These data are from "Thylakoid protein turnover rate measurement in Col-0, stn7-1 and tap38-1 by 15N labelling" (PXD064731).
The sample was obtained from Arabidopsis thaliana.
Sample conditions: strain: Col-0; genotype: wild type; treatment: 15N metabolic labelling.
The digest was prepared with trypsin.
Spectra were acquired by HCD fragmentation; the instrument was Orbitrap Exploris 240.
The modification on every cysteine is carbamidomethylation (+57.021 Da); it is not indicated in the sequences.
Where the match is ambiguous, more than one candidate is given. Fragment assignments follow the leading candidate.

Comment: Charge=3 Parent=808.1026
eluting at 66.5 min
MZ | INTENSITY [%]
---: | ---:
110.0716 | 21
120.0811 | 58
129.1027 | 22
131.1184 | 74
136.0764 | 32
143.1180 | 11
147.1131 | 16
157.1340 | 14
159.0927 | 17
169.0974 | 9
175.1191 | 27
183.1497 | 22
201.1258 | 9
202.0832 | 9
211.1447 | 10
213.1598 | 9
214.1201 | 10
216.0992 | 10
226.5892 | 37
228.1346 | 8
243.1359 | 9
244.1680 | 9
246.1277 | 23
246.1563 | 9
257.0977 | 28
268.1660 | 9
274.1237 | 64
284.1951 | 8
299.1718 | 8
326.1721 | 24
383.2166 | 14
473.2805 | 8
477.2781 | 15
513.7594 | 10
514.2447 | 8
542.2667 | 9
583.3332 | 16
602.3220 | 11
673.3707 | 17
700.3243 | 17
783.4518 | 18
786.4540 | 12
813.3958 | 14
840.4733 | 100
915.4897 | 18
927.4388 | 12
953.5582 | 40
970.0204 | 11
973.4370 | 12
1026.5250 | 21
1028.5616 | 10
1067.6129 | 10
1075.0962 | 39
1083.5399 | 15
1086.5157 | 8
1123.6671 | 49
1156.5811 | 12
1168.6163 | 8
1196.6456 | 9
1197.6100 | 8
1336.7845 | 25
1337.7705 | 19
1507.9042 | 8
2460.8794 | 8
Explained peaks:
175.1191	y1 +R
246.1563	y2 +A
383.2166	y3 +H
583.3332	y5 +SI
783.4518	y7 +SL
840.4733	y8 +G
953.5582	y9 +I
477.2781	y9 2+
1123.6671	y11 +GL
1336.7845	y13 +NV
970.0204	y19 2+
1075.0962	y21 2+ +PI
274.1237	b2 +IC
700.3243	b6
973.4370	b9 +SEG
1086.5157	b10 +I
246.1277	a2
183.1497	int. PI-CO
201.1258	int. SL
211.1447	int. PI
214.1201	int. NV
228.1346	int. IN
326.1721	int. PID
110.0716	immonium H
Match: ICPIDTSEGINVGLIGSLSIHAR (prob. 0.99)
Mods: only the fixed ones
Molecular formula: C104H176N30O34S
Calculated monoisotopic mass: 2421.2686 Da
Error: +7.2 ppm
Explained intensity: 48%
Cleavages seen: 13 of 22
Observed mass: 2421.286 Da